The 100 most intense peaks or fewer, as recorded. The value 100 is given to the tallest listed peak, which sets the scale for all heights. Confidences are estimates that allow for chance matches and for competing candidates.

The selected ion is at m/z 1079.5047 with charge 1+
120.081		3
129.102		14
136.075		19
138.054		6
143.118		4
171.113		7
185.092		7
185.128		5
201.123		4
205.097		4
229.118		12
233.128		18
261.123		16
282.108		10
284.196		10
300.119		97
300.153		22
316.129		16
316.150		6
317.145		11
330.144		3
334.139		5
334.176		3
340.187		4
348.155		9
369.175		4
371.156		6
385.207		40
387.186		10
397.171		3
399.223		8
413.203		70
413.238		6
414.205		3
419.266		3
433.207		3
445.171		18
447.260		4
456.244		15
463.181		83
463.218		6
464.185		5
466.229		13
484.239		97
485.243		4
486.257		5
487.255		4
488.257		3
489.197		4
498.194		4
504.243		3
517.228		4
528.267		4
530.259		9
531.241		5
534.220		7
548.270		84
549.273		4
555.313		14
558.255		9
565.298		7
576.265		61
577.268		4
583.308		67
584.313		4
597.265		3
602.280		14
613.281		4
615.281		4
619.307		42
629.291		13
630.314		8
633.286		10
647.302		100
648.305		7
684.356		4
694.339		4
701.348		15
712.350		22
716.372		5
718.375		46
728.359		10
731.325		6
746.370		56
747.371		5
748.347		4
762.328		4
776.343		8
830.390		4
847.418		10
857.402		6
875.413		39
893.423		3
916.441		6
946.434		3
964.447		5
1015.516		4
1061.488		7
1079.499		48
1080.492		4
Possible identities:
1. YPSDIAVEW	confident, 99%
Monoisotopic mass: 1078.4971 Da
Backbone bonds with an ion: 8 of 8
Neutral mass: 1078.497 Da
Order not fixed by the main ion series: none
Interpreted peaks: 205.097: y1; 334.139: y2; 433.207: y3; 504.243: y4; 916.441: y8; 261.123: b2; 348.155: b3; 463.181: b4; 576.265: b5; 647.302: b6; 746.370: b7; 875.413: b8; 316.129: y2-H2O; 445.171: b4-H2O; 558.255: b5-H2O; 629.291: b6-H2O; 728.359: b7-H2O; 857.402: b8-H2O; 233.128: a2; 548.270: a5; 619.307: a6; 718.375: a7; 847.418: a8; 1061.488: prec-H2O; 1079.499: prec; 282.108: int(PSD-H2O); 284.196: int(IAV); 300.119: int(PSD); 300.153: int(DIA); 316.150: int(SDI); 387.186: int(SDIA); 399.223: int(DIAV); 413.203: int(PSDI); 413.238: int(IAVE); 484.239: int(PSDIA); 583.308: int(PSDIAV); 136.075: immonium Y; 414.205: int(PSDI) M+1; 464.185: b4 M+1; 485.243: int(PSDIA) M+1; 549.273: a5 M+1; 577.268: b5 M+1; 584.313: int(PSDIAV) M+1; 648.305: b6 M+1; 747.371: b7 M+1; 1080.492: prec M+1

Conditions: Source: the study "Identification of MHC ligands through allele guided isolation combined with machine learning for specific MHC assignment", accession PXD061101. Sampled organism(s): Homo sapiens. There was no protease digestion in this experiment. Fragmentation was carried out by HCD, with Q Exactive as the instrument.